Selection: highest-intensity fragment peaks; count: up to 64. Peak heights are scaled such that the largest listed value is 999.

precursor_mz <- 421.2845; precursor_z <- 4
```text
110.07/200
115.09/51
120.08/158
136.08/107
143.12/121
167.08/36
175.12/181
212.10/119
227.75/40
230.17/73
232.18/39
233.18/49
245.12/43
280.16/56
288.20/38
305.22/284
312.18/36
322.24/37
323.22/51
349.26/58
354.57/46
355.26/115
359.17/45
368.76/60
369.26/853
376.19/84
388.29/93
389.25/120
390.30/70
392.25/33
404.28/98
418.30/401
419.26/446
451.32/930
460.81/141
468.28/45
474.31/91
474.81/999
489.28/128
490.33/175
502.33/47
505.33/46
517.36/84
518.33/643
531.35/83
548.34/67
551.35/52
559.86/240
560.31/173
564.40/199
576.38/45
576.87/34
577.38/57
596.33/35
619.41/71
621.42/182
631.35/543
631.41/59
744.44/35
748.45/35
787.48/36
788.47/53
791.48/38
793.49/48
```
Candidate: (tmtpro)-K(tmtpro)PNLGLK(tmtpro) (very strong, 98%)
Modifications: a TMTpro tag on the N-terminus, a TMTpro tag on K1 and a TMTpro tag on K7
Formula: C59[13C]21H139N13[15N]6O18
Theoretical neutral mass: 1681.1072 Da
Error: +1.0 ppm
Cleavages seen: 5 of 6
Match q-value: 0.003
Protein match: Tyrosine-protein kinase BAZ1B (BAZ1B, Q9UIG0)
Residues: 1037-1043
Precursor neutral mass: 1681.109 Da
Order not shown by the fragments: P2-N3
Marked peaks: y1+ +K(tmtpro) (451.32) | y2+ +L (564.40) | y3+ +G (621.42) | b1++ +(tmtpro)-K(tmtpro) (369.26) | b3++ +PN (474.81) | b4++ +L (531.35) | b5++ +G (559.86) | b5-NH3++ (551.35) | cleaved tag (305.22)

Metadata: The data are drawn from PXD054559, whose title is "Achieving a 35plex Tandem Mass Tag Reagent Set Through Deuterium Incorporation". Source organism: Homo sapiens. Recorded for this sample: material: cells. The enzyme used for digestion was trypsin. Peptide fragmentation: HCD.